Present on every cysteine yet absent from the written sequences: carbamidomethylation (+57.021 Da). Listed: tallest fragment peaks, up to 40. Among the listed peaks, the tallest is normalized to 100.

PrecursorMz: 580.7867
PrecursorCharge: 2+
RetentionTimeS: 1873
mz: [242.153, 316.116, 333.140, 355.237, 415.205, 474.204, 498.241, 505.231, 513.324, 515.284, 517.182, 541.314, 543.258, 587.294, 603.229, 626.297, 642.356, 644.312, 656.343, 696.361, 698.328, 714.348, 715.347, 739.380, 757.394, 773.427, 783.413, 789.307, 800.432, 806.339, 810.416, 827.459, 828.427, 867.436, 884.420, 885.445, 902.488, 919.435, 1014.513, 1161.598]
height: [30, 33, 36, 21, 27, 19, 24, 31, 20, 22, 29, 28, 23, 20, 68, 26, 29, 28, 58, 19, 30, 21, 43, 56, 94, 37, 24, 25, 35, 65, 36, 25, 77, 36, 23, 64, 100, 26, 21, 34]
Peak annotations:
- y3, 333.140
- y5, 505.231
- y7, 806.339
- y8, 919.435
- b2, 242.153
- b3, 355.237
- b4, 541.314
- b5, 656.343
- b6, 757.394
- b7, 828.427
- b8, 885.445
- y3-NH3, 316.116
- y6-NH3, 603.229
- y7-NH3, 789.307
- b6-H2O, 739.380
- b7-H2O, 810.416
- b8-H2O, 867.436
- a4, 513.324
- a7, 800.432
- int WDTA, 474.204
- int QIWD, 543.258
Best hit: LQIWDTAGQE (confidence 80%); alternatively IQIWDTAGQE (confidence 10%)
The sequence fits with Ile and with Leu.
Observed mass: 1159.559 Da

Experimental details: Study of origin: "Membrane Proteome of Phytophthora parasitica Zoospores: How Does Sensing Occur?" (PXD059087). The sample under study is from Phytophthora nicotianae. Sample details: material: zoospore flagella membrane fraction; time: zoospore stage; medium: V8 liquid medium, then 2% water agar for 7 days, zoospores released in water; extract: membrane-enriched (Mem-PER), SDS-PAGE gel band in-gel tryptic digest. The protease here was trypsin. Run on timsTOF Pro.